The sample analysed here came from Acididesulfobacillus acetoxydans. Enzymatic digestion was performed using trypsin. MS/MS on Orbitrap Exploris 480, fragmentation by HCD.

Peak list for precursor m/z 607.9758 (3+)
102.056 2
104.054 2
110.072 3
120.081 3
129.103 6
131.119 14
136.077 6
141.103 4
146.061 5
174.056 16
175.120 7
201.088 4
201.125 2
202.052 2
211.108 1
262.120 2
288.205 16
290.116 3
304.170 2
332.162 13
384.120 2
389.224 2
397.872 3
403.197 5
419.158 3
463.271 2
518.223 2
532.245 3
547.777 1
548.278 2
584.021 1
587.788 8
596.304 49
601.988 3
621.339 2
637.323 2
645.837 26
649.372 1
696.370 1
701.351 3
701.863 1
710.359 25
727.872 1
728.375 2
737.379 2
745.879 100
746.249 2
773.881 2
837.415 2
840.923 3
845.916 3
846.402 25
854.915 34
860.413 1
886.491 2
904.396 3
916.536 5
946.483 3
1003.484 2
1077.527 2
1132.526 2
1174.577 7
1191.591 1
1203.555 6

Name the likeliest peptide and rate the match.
{"IW[+31.9898]AEVPMGERFGELR": "90%"}

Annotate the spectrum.
102.06	immonium E
104.05	immonium M
120.08	immonium F
175.12	y1
201.09	int. AE
262.12	int. W[+31.9898]A-CO
288.21	y2
290.12	int. W[+31.9898]A
304.17	a2
332.16	b2
389.22	y6++
403.20	b3
419.16	int. W[+31.9898]AE
518.22	int. W[+31.9898]AEV
532.25	b4
547.78	y9++
548.28	y9++ iso1
587.79	y10-NH3++
596.30	y10++
621.34	y5
637.32	y11-NH3++
645.84	y11++
701.35	y12-H2O++
710.36	y12++
745.88	y13++
845.92	y14-H2O++
846.40	y14-NH3++
854.92	y14++
946.48	y8-NH3
1077.53	y9-NH3
1174.58	y10-NH3
1191.59	y10

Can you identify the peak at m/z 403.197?
m/z 403.197, ion b3, the first 3 residues (IWA), charge 1+.